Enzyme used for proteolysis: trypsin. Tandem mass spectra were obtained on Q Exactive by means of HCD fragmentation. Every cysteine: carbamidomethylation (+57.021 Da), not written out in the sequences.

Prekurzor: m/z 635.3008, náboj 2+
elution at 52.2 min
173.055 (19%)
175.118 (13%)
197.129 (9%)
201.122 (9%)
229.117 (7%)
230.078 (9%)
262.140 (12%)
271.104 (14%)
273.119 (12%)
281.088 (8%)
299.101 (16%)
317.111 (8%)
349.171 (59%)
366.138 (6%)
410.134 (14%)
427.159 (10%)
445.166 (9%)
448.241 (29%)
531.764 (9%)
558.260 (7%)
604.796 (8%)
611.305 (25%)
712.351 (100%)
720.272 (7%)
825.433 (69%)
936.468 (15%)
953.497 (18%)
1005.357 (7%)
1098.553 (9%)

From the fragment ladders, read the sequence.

In neutral form, the 2+ precursor at m/z 635.3008 has a mass of 1268.587 Da.

y series, read from the C-terminus, starting from water plus a proton (19.018):
y2 262.140: +243.122 = a gap that may be D + K, or R + S (this step gives no order)
y3 349.171: +87.031 = S
y4 448.241: +99.070 = V
y5 611.305: +163.064 = Y
y6 712.351: +101.046 = T
y7 825.433: +113.082 = L/I
y8 953.497: +128.064 = Q
Delta mass, final y ion to intact peptide (MH+): 316.10 = a gap, left open

We read the b series from the N-terminus, starting from a proton (1.007):
b2 173.055: +172.048 = a gap that may be D + G (this step gives no order)
b3 230.078: +57.023 = G
b4 317.111: +87.033 = S
b5 445.166: +128.055 = Q
b6 558.260: +113.094 = L/I

Partial sequence: [172.048 Da]GSQLTYVS[243.122 Da]. I and L are not distinguished.

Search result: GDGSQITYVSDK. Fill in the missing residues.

172.048 = GD (calculated 172.048)
243.122 = DK (calculated 243.122)
Peptide mass: 1268.588 Da (calculated).

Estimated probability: 99%
Explained peaks: 712.351 y6, 825.433 y7, 349.171 y3, 448.241 y4, 611.305 y5, 173.055 b2, 953.497 y8, 299.101 b4-H2O, 936.468 y8-NH3, 262.140 y2, 273.119 int(GSQ), 427.159 b5-H2O, 230.078 b3, 445.166 b5, 317.111 b4, 558.260 b6